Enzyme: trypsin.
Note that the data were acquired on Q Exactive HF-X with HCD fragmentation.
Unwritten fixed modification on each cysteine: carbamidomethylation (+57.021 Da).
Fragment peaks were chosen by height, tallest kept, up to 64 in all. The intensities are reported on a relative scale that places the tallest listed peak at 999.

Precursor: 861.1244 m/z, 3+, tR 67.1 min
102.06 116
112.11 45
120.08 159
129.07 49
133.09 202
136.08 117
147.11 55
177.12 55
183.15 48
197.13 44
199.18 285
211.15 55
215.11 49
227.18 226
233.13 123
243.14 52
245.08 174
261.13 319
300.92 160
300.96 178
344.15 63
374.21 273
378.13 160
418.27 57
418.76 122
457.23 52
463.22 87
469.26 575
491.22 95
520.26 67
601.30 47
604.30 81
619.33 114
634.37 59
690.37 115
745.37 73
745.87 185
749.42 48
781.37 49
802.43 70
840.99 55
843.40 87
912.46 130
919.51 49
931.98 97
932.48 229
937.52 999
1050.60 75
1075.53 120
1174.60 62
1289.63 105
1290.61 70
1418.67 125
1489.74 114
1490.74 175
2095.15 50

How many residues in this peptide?
22 residues in total.

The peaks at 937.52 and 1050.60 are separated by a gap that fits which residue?
Here the gap is 113.08, a match for leucine or isoleucine (L/I) with its residue mass of 113.08.

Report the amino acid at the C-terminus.
Lysine (K)

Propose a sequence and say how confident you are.
YPIYFIDYVDELIPGEHVVATK, probability 98%

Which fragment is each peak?
ion	m/z
y1	147.11
y4	418.27
y9	937.52
y9 2+	469.26
y10	1050.60
b2	261.13
b3	374.21
b7	912.46
b8	1075.53
b9	1174.60
b10	1289.63
b11	1418.67
y9-H2O	919.51
a2	233.13
int PI-CO	183.15
int LI-CO	199.18
int PI	211.15
int VD	215.11
int LI	227.18
int EL	243.14
int DE	245.08
int VDE	344.15
int VDEL	457.23
int PGEHV	520.26
int PGEHVV	619.33
int PIYFI	634.37
imm(E)	102.06
imm(F)	120.08
imm(Y)	136.08

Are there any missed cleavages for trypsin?
Count: 0.

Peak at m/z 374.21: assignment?
m/z 374.21 is labelled b3, which refers to the first 3 residues (YPI), charge 1+.

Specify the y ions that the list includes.
y1, y4, y9 and y10.

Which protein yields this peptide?
3-hydroxyacyl-[acyl-carrier-protein] dehydratase FabZ (fabZ, A0A2R7ZZH4, Carnobacterium divergens), residues 17 to 38.